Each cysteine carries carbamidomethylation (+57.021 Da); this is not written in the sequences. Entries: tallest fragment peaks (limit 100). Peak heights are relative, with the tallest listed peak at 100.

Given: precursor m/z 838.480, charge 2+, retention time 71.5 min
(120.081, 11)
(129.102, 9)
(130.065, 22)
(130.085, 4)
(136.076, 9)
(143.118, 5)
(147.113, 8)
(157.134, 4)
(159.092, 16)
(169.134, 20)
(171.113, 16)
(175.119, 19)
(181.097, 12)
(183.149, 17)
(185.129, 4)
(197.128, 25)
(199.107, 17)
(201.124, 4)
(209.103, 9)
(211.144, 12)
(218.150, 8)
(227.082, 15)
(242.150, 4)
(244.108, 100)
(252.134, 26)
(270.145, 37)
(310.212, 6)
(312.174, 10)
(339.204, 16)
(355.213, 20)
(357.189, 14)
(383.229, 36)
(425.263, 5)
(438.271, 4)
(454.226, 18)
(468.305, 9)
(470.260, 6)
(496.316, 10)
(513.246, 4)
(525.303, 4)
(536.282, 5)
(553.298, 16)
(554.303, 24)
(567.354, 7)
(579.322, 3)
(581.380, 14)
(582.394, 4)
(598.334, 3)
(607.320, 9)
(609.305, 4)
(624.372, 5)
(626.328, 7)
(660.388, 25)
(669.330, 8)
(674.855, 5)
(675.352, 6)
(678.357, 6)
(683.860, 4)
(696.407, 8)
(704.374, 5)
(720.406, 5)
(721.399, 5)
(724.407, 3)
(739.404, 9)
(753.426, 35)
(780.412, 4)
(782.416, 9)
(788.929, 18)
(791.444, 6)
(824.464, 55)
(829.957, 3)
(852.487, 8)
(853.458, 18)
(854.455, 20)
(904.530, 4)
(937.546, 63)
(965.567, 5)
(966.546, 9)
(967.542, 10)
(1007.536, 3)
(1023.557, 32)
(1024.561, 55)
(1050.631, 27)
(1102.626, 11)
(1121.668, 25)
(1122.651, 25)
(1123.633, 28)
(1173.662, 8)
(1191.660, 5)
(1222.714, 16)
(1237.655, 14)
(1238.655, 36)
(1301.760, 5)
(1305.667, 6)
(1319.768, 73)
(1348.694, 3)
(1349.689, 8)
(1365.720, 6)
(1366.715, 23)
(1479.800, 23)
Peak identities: 129.10 y1-H2O+, 130.09 y1-NH3+, 147.11 y1+, 159.09 imm. W, 201.12 y2-NH3+, 218.15 y2+, 242.15 internal-LAG, 244.11 b2+, 252.13 internal-PTA-H2O, 270.15 internal-PTA, 357.19 b3+, 383.23 internal-IPTA, 496.32 internal-PTAIL, 567.35 internal-PTAILA, 581.38 y5+, 598.33 a6+, 626.33 b6+, 660.39 y13++, 696.41 y6+, 721.40 b7-H2O+, 753.43 y7+, 824.46 y8+, 937.55 y9+, 1050.63 y10+, 1121.67 y11+, 1222.71 y12+, 1301.76 y13-H2O+, 1319.77 y13+
Possible peptides:
1. WGIPTAILAGDLLHAK (confidence 99%)
Monoisotopic mass: 1674.9457 Da
Cleavages seen: 12 of 15

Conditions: Sample conditions: organism: Metallosphaera javensis; material: whole cells; treatment: none (host monoculture). Peptides were generated by digestion with trypsin. The instrument in this experiment was Orbitrap Exploris 480; ions were fragmented by HCD.